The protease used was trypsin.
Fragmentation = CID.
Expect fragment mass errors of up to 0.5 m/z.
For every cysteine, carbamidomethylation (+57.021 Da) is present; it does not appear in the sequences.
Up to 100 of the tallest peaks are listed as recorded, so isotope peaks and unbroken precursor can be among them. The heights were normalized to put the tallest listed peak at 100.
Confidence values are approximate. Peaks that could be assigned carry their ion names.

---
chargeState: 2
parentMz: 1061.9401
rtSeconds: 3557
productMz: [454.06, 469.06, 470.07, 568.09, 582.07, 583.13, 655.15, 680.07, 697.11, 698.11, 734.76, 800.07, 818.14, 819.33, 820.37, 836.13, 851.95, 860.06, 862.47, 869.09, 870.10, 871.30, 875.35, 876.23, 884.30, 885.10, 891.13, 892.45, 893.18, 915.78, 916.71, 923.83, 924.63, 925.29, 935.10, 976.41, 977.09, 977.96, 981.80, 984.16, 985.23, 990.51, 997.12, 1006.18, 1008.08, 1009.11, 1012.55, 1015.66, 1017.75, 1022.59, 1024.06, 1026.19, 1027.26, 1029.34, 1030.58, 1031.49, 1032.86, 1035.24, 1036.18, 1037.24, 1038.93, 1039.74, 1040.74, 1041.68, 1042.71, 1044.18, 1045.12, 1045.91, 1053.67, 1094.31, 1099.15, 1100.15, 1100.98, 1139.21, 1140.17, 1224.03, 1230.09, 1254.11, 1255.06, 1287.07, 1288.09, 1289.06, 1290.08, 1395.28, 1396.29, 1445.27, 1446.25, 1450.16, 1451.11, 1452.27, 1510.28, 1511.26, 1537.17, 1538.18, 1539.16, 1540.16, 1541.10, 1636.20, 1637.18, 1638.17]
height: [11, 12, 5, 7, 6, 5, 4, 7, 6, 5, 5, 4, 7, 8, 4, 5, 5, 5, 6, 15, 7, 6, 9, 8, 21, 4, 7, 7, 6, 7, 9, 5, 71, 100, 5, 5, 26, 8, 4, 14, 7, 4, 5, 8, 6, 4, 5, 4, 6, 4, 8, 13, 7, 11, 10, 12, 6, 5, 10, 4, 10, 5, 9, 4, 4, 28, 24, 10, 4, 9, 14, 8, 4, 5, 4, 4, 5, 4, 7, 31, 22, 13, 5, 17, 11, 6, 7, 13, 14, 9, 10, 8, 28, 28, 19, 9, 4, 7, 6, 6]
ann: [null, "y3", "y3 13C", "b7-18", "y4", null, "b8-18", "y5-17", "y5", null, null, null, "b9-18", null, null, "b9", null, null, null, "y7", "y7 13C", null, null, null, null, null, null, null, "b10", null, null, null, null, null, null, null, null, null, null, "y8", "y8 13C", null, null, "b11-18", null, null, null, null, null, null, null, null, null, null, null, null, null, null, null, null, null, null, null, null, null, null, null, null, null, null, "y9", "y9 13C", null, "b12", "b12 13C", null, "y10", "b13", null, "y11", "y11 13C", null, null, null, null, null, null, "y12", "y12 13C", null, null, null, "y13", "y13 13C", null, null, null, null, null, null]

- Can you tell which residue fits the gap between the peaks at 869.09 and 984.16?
  The observed gap, 115.07, agrees with the residue mass of aspartate (D), 115.03.

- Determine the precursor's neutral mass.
  2121.866 Da, found by subtracting 1.00728 from the m/z and multiplying the difference by 2.

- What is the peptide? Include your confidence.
  GIGDGSVSYGMDDGDDIYMR [confident, 99%]